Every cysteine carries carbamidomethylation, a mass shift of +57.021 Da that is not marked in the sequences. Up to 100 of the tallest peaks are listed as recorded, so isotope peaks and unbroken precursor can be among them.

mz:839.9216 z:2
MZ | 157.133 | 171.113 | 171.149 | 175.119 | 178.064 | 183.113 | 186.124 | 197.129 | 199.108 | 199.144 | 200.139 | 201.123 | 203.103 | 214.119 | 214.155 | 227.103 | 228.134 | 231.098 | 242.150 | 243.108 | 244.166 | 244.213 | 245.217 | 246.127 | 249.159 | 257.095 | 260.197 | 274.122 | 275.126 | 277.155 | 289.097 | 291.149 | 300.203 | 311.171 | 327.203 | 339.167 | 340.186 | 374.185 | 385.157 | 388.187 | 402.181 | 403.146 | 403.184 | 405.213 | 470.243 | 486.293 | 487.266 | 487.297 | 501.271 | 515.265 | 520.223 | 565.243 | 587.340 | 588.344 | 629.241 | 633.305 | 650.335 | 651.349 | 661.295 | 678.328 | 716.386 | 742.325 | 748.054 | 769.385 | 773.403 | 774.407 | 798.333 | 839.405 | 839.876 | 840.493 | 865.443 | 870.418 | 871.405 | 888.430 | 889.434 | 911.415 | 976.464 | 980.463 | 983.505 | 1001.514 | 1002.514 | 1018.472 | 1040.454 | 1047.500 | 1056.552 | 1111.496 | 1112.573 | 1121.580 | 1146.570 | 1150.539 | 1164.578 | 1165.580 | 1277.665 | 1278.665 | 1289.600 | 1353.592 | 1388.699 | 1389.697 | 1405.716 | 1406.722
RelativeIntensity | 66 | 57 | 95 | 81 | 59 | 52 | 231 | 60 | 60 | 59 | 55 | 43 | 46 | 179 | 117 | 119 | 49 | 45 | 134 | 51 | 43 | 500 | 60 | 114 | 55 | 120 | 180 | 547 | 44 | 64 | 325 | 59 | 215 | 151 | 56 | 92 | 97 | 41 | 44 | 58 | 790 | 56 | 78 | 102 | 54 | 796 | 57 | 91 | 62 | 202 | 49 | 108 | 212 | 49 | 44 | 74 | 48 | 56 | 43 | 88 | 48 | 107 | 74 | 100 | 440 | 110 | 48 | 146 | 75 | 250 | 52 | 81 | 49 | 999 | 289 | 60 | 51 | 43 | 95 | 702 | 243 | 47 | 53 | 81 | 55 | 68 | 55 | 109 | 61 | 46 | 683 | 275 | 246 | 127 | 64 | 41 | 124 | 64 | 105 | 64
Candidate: LCQLYLN[Deamidated]GETPEIK (confidence 99%)
Molecular formula: C74H119N17O25S; Theoretical neutral mass: 1677.8284 Da; Precursor error: +0.2 ppm; Precursor neutral mass: 1677.829 Da
Peak assignments: internal TP-CO = 171.113 | internal TP = 199.108 | internal ET-CO = 203.103 | internal QL-CO = 214.155 | internal PE = 227.103 | internal ET = 231.098 | internal QL = 242.150 | a2 = 246.127 | internal LY-CO = 249.159 | y2 = 260.197 | b2 = 274.122 | b2 isotope = 275.126 | internal LY = 277.155 | internal CQ = 289.097 | internal PEI = 340.186 | a3 = 374.185 | b3-NH3 = 385.157 | b3 = 402.181 | internal N[Deamidated]GET = 403.146 | b3 isotope = 403.184 | internal QLY = 405.213 | y4 = 486.293 | y4 isotope = 487.297 | b4 = 515.265 | internal CQLY = 565.243 | y5 = 587.340 | y5 isotope = 588.344 | a5 = 650.335 | b5-NH3 = 661.295 | b5 = 678.328 | y6 = 716.386 | y7 = 773.403 | y7 isotope = 774.407 | y8-H2O = 870.418 | y8-NH3 = 871.405 | y8 = 888.430 | y8 isotope = 889.434 | y9-H2O = 983.505 | y9 = 1001.514 | y9 isotope = 1002.514 | y10-H2O = 1146.570 | y10 = 1164.578 | y10 isotope = 1165.580 | y11 = 1277.665 | y11 isotope = 1278.665 | y12-NH3 = 1388.699 | y12-NH3 isotope = 1389.697 | y12 = 1405.716 | y12 isotope = 1406.722

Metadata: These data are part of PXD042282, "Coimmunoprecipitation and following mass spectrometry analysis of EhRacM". The sample material stems from Entamoeba histolytica HM-1:IMSS. Sample conditions: strain: HM-1:IMSS; material: trophozoites; genotype: empty vector (pEhEx-HA mock); treatment: DSP crosslinking; medium: BIS medium; extract: anti-HA co-immunoprecipitation eluate. Digestion: trypsin. Which instrument? Orbitrap Fusion Lumos.